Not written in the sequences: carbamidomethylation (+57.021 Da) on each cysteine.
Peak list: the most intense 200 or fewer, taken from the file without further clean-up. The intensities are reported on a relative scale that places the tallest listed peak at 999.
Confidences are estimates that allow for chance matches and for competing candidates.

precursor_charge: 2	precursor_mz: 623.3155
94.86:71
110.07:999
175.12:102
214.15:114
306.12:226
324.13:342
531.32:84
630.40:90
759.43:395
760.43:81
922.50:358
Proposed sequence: ADHYEVLGVSR
How sure: firm, 99%
Chemical formula: C54H84N16O18
Backbone bonds with an ion: 5 of 10
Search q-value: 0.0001
From protein: Molecular chaperone DnaJ (dnaJ, A0ACD4BAN5)
Precursor neutral mass: 1244.616 Da
Residues whose order the peaks leave open: A1-H3, L7-S10
Labelled peaks:
175.12 → y1
531.32 → y5
630.40 → y6
759.43 → y7
922.50 → y8
324.13 → b3
306.12 → b3-H2O
110.07 → Imm-H
760.43 → y7 M+1

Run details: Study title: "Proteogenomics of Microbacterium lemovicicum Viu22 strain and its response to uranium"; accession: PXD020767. The sample derives from Microbacterium sp. LEw-1055. The protein sample was treated with trypsin for digestion. Measured on Q Exactive HF.